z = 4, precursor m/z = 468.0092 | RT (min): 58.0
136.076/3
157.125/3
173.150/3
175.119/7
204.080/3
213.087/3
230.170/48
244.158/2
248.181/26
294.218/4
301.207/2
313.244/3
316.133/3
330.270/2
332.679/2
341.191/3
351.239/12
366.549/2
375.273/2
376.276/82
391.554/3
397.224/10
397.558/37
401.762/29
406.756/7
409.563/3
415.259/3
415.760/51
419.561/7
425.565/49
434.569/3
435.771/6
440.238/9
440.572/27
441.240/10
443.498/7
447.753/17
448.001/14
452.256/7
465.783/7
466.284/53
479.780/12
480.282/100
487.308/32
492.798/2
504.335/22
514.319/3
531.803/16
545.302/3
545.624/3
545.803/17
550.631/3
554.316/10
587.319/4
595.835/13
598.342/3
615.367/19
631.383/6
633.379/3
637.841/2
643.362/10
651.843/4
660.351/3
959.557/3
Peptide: [TMT6plex]-K[TMT6plex]NEQMM[Oxidation]EQK[TMT6plex] (80%); or [TMT6plex]-K[TMT6plex]NEQM[Oxidation]MEQK[TMT6plex] (15%)
Neutral mass: 1868.008 Da
Annotated peaks for the leading candidate: [(376.276, "y1 +K[TMT6plex]"), (504.335, "y2 +Q"), (633.379, "y3 +E"), (294.218, "b1(2+) +[TMT6plex]-K[TMT6plex]"), (351.239, "b2(2+) +N"), (415.760, "b3(2+) +E"), (487.308, "y2-17"), (244.158, "y2-17(2+)"), (615.367, "y3-18"), (406.756, "b3-18(2+)"), (230.170, "intact tag")]

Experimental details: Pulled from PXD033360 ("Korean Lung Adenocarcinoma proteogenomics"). The biological source of the sample is Homo sapiens. Sample conditions: material: lung tissue; clinical group: never-smoker lung adenocarcinoma without EGFR or ALK alteration; extract: tryptic peptides, high-pH reversed-phase fraction, global proteome; fraction: 12. Digestion was done with trypsin. Spectra were acquired by HCD fragmentation; the instrument was Q Exactive.